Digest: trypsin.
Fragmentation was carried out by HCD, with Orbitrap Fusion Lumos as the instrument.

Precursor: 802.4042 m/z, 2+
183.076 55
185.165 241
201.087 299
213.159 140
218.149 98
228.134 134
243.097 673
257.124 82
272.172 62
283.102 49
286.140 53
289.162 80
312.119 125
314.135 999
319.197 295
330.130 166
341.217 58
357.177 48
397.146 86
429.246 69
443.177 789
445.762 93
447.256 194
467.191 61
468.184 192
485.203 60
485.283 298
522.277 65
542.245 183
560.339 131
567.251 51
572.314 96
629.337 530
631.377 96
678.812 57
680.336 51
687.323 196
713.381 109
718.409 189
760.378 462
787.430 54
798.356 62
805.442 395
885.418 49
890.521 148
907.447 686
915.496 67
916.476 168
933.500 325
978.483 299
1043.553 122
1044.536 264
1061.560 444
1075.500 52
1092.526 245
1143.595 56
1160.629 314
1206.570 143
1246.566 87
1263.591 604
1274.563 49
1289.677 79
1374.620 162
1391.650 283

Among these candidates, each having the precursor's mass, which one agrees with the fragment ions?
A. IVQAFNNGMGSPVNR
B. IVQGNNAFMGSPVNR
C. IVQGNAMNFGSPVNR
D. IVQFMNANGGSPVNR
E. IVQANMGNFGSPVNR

B, sequence IVQGNNAFMGSPVNR. Series b and y, matched ions: 9 for A, 13 for B, 10 for C, 8 for D and 8 for E.

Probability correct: 99%
Fragment annotation:
mz,ion
289.162,y2+ +NR
485.283,y4+ +PV
572.314,y5+ +S
629.337,y6+ +G
760.378,y7+ +M
907.447,y8+ +F
978.483,y9+ +A
1092.526,y10+ +N
1206.570,y11+ +N
1263.591,y12+ +G
1391.650,y13+ +Q
213.159,b2+ +IV
341.217,b3+ +Q
1075.500,y10-NH3+
1246.566,y12-NH3+
1374.620,y13-NH3+
687.323,y13-H2O++
680.336,b7-NH3+
185.165,a2+